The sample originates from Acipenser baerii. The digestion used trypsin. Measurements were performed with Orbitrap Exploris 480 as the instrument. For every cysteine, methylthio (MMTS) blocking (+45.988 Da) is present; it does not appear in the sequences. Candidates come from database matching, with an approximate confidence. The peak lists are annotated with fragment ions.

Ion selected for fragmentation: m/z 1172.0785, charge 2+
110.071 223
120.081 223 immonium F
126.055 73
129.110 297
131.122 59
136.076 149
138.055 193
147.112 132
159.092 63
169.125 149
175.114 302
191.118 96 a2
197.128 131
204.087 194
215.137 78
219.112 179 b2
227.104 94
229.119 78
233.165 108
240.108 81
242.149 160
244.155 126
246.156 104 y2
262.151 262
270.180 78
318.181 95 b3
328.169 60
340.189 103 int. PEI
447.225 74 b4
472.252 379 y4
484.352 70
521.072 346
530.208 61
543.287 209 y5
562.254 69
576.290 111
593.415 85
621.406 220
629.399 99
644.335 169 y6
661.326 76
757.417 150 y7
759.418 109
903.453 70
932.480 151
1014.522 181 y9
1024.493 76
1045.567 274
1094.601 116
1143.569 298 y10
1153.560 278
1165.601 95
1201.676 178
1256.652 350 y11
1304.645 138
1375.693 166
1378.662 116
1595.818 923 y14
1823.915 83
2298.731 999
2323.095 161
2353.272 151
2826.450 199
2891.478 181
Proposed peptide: AFVEEGDPEILEQELTAPEAR
Estimated probability: 0.99
Lower-ranked matches: none
PTMs: none
Theoretical neutral mass: 2342.1278 Da
Intensity explained: 31%
Bond coverage: 12 of 20
Observed mass: 2342.142 Da
Residues whose order the peaks leave open: A1-F2, E5-D7, P8-I10, Q13-E14, P18-E19, A20-R21